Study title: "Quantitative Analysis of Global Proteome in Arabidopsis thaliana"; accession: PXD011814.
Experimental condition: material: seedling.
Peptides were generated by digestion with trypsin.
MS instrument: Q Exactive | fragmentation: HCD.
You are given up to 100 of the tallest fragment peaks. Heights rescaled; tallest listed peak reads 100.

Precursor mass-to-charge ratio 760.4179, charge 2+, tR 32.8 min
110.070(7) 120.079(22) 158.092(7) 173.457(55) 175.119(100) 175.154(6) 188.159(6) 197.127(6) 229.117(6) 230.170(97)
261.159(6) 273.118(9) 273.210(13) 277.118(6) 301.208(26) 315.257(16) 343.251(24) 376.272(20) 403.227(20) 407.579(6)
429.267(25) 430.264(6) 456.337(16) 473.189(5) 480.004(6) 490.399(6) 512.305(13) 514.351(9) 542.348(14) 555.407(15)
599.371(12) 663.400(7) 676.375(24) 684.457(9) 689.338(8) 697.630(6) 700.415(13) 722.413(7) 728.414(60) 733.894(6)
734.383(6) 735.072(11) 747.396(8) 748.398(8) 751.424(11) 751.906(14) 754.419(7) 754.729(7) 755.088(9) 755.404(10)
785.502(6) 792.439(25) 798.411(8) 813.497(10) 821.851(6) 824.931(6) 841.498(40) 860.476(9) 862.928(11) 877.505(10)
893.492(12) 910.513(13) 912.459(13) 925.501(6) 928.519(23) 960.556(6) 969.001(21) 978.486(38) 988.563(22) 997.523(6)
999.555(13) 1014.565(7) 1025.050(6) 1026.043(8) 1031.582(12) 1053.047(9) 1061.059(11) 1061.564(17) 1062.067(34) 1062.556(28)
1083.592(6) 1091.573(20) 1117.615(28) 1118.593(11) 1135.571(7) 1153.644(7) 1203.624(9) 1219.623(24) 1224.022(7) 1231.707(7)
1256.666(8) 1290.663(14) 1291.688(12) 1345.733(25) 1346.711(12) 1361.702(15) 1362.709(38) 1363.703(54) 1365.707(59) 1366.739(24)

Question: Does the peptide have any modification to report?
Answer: Reportable modification: yes; a TMT 6/10/11-plex tag on the N-terminus.

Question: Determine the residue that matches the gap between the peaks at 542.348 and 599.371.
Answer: A gap of 57.023 fits glycine (G), residue mass 57.021.

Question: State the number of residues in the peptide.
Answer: The peptide has 11 residues.

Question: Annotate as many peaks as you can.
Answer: immonium F 120.08, y1-NH3 158.09, y1 175.12, whole tag 230.17, y2-NH3 273.12, a1 273.21, b1 301.21, y3 403.23, b2 429.27, a3 514.35, b3 542.35, b4 599.37, a5 700.42, b5 728.41, p-H2O^2 751.42, p-NH3^2 751.91, a6 813.50, b6 841.50, y8 978.49, b7 988.56, y9 1091.57, b8 1117.62, y10 1219.62, b10 1345.73

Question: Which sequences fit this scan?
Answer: [TMT6plex]-AQLGEIFELDR
Assignment confidence: firm